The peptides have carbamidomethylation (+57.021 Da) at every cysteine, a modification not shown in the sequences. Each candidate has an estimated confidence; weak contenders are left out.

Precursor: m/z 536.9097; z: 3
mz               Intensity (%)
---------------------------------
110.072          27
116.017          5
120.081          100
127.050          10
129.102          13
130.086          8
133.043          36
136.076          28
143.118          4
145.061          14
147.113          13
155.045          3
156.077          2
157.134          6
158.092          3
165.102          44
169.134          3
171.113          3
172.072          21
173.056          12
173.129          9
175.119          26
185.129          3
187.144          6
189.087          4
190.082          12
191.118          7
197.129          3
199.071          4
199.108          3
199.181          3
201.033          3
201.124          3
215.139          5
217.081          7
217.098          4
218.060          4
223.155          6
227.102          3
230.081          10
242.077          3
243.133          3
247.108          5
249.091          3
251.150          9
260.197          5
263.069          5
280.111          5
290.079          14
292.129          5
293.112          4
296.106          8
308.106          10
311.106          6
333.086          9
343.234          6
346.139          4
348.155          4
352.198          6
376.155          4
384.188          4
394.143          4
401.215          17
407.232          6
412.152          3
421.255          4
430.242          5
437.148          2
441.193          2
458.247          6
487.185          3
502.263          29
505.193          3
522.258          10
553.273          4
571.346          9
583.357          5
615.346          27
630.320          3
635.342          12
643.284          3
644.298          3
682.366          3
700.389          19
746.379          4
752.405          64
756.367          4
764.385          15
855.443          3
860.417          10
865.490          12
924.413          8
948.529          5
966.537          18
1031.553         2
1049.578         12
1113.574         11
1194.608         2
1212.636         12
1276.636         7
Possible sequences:
- DGCYM[Oxidation]TIHITPER - secure
Monoisotopic mass: 1607.7072 Da | Share of listed intensity explained: 40% | Cleavages seen: 10 of 12
What each peak is: 110.072 (imm H), 133.043 (imm C(cam)), 136.076 (imm Y), 145.061 (a2+), 155.045 (b2-H2O+), 158.092 (y1-NH3+), 173.056 (b2+), 175.119 (y1+), 333.086 (b3+), 352.198 (int TIH), 384.188 (y3-NH3+), 394.143 (int YM[Oxidation]T-H2O), 401.215 (y3+), 412.152 (int YM[Oxidation]T), 502.263 (y4+), 615.346 (y5+), 752.405 (y6+), 865.490 (y7+), 948.529 (y8-H2O+), 966.537 (y8+), 1049.578 (y9-CH4SO+), 1113.574 (y9+), 1212.636 (y10-CH4SO+), 1276.636 (y10+)

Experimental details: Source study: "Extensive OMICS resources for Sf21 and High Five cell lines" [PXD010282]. Species in the dataset: Spodoptera frugiperda and Trichoplusia ni. Digestion enzyme: trypsin. Multiply charged fragments may be listed at their singly charged m/z, since the data were charge-deconvoluted.